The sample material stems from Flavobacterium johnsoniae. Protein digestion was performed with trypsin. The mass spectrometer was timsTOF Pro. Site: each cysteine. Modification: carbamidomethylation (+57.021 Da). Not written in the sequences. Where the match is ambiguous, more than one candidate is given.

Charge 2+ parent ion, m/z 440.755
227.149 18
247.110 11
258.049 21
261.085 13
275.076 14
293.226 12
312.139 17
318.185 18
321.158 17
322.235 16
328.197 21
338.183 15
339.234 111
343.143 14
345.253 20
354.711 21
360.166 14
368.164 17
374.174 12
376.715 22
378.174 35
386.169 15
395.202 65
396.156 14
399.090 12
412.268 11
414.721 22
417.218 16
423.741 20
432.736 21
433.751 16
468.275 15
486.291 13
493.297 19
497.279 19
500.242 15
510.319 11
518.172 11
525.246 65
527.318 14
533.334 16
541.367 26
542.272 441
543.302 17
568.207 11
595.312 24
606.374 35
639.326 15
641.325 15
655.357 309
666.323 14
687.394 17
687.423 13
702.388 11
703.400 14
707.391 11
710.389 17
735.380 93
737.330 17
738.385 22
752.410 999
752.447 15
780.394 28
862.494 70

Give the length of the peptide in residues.
A total of 7 residues.

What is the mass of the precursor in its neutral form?
Evaluating 2 × (m/z − 1.00728) gives 879.495 Da.

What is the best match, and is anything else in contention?
KPIFGYR
Certainty: firm
Also possible: none found

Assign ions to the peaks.
y2 338.183
y3 395.202
y4 542.272
y5 655.357
y6 752.410
y6++ 376.715
b3 339.234
y2-NH3 321.158
y3-NH3 378.174
y4-NH3 525.246
y6-NH3 735.380